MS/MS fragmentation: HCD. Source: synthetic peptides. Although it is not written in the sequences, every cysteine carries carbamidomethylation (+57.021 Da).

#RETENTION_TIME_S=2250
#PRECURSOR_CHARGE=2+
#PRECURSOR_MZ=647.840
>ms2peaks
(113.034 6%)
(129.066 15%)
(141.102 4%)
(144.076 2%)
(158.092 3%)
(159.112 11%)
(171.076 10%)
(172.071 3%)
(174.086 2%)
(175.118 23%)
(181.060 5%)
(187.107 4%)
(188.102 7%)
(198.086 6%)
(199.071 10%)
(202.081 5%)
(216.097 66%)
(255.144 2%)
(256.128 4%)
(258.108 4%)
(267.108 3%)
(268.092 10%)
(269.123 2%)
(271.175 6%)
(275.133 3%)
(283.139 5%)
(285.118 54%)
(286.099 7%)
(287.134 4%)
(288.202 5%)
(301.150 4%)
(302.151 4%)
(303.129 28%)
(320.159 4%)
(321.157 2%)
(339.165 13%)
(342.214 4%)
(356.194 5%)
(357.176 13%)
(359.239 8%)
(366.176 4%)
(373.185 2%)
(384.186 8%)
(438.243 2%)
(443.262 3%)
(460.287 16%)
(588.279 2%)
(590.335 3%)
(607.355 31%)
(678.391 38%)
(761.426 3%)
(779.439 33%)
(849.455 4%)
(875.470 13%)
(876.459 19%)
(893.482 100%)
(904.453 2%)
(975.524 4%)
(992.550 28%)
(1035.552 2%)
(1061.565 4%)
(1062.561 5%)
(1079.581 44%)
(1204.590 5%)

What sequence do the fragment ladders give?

The precursor at m/z 647.840, charge 2+, has a neutral mass of 1293.665 Da.

y ions: C-terminus first, starting mass water plus a proton (19.018):
y1 175.118: +156.100 = R
y2 288.202: +113.084 = L/I
y3 359.239: +71.037 = A
y4 460.287: +101.048 = T
y5 607.355: +147.068 = F
y6 678.391: +71.036 = A
y7 779.439: +101.048 = T
y8 893.482: +114.043 = N
y9 992.550: +99.068 = V
y10 1079.581: +87.031 = S
The whole peptide (MH+) lies 215.09 above the last y ion, matching maybe N + T, or Q + S; order not shown

For the b series, read from the N-terminus and start from a proton (1.007):
b2 216.097: +215.090 = maybe N + T, or Q + S; order not shown
b3 303.129: +87.032 = S

These singly charged ions give only part of the sequence: <gap 215.090>SVNTAFTALR. Any L could be I.

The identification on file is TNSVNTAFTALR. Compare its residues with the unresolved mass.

215.090 Da is TN, whose residues add up to 215.091.
Its calculated mass is 1293.668 Da, and the precursor gives 1293.665.

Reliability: secure
Fragment matches:
- y1, 175.118
- y2, 288.202
- y3, 359.239
- y4, 460.287
- y5, 607.355
- y6, 678.391
- y7, 779.439
- y8, 893.482
- y9, 992.550
- y10, 1079.581
- b2, 216.097
- b3, 303.129
- y1-NH3, 158.092
- y2-NH3, 271.175
- y3-NH3, 342.214
- y4-NH3, 443.262
- y7-H2O, 761.426
- y8-H2O, 875.470
- y8-NH3, 876.459
- y8-H2O++, 438.243
- y9-NH3, 975.524
- y10-H2O, 1061.565
- y10-NH3, 1062.561
- b2-H2O, 198.086
- b2-NH3, 199.071
- b3-H2O, 285.118
- b3-NH3, 286.099
- b4-H2O, 384.186
- a2, 188.102
- a3, 275.133
- int(SV-CO), 159.112
- int(NS-CO), 174.086
- int(SV), 187.107
- int(NS), 202.081
- int(NTA-H2O), 269.123
- int(NSV-H2O), 283.139
- int(NTA), 287.134
- int(NSV), 301.150
- int(TAF-H2O), 302.151
- int(TAF), 320.159